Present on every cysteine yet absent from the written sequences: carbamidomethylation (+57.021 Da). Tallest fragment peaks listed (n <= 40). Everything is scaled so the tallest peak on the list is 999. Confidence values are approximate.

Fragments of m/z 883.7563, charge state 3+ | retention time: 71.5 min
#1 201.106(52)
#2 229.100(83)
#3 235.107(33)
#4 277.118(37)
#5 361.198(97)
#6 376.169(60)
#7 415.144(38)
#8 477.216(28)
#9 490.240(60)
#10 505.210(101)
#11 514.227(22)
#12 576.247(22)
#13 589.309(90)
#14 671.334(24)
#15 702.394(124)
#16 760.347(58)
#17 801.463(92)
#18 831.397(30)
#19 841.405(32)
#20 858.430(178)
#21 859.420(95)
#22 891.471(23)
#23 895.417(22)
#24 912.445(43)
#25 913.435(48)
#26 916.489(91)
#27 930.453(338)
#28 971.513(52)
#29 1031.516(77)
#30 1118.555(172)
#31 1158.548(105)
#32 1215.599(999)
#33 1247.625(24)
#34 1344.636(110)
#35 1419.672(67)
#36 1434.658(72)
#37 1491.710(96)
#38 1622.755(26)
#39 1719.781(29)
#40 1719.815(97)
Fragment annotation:
201.11: internal PM-CO
229.10: internal PM
277.12: internal FE
361.20: y2
376.17: internal PMF
415.14: internal PSDD
490.24: y3
505.21: internal PMFE
589.31: y4
702.39: y5
760.35: b7
801.46: y6
841.41: b8-H2O
859.42: b8
912.45: b9-H2O
916.49: y7
930.45: b9
1031.52: y8
1118.56: y9
1158.55: b11
1215.60: y10
1344.64: y11
1434.66: b13
1491.71: y12
1622.76: y13
1719.82: y14
Ranking:
* TGTKENEVAPMFEPSDDVIVEWR (confidence 0.99)
Modified residues: none
Chemical formula: C116H177N29O40S
Theoretical neutral mass: 2648.2428 Da
Error: +1.6 ppm
Backbone bonds with an ion: 15 of 22
Protein match: Uncharacterized protein (SMACR_03939, A0A8S9A350)
Location: 454-476
Taxon: Sordaria macrospora
Precursor neutral mass: 2648.247 Da
Order taken from the database: T1-E7, W22-R23

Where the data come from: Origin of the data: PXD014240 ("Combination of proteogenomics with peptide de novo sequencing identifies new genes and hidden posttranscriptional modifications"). Sample from Sordaria macrospora. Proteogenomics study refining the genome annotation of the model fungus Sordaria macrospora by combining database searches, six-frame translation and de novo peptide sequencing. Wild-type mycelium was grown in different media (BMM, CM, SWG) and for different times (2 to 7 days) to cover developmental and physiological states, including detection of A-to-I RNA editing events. Protease for the digest: trypsin.